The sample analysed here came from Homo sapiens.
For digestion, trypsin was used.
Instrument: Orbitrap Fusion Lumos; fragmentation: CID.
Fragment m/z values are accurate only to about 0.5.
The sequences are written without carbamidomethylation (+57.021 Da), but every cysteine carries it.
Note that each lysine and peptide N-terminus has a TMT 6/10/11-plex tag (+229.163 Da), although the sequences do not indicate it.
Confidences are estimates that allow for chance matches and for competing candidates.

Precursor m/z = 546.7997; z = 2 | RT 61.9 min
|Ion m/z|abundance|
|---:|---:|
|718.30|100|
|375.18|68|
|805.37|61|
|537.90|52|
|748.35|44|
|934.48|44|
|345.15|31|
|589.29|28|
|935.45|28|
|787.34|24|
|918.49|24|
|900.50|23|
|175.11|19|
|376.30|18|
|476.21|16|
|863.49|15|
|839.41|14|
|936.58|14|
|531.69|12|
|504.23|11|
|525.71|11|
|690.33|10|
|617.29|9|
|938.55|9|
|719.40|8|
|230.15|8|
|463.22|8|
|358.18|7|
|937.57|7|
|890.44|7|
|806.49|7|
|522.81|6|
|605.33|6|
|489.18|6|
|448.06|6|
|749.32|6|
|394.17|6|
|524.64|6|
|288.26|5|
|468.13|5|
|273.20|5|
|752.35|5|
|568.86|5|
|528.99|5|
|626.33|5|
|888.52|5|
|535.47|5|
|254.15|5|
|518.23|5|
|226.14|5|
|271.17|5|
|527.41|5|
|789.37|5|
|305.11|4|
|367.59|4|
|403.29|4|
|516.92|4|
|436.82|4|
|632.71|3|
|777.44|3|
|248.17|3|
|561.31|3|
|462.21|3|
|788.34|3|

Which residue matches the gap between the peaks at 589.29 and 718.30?
The step is 129.01; glutamate (E) has residue mass 129.04 and matches it.

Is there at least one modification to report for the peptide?
No.

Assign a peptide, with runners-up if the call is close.
DMLESIR (high)

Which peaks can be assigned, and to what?
175.11  y1+
271.17  y2-NH3+
288.26  y2+
345.15  b1+
358.18  y3-NH3+
375.18  y3+
376.30  y3+ isotope
476.21  b2+
504.23  y4+
537.90  prec-H2O++
561.31  a3+
589.29  b3+
617.29  y5+
690.33  a4+
718.30  b4+
719.40  b4+ isotope
748.35  y6+
749.32  y6+ isotope
787.34  b5-H2O+
788.34  b5-H2O+ isotope
805.37  b5+
806.49  b5+ isotope
890.44  a6+
900.50  b6-H2O+
918.49  b6+

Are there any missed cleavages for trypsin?
No site was missed.

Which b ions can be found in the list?
b1, b2, b3, b4, b5 and b6.